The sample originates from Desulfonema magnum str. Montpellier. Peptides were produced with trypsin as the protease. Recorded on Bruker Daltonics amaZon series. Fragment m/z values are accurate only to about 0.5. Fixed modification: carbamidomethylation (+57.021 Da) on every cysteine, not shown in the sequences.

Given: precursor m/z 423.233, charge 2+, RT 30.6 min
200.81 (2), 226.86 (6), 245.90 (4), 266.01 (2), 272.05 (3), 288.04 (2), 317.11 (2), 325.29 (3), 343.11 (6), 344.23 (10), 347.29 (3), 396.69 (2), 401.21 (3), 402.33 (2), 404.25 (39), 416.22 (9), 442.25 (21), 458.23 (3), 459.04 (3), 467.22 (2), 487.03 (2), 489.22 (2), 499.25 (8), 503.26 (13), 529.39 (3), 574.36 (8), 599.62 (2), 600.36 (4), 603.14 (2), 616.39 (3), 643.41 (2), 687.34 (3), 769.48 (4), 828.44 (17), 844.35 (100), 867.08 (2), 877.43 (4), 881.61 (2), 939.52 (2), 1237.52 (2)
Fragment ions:
y3 347.29
y4 404.25
y5 503.26
y6 574.36
y7 687.34
y7^2+ 344.23
b4 343.11
b5 442.25
b6 499.25
b4-H2O 325.29
Suggested sequence: SALAVGGDR
Est. probability: 99%
Bond coverage: 5 of 8
Order taken from the database: S1-A2, G7-R9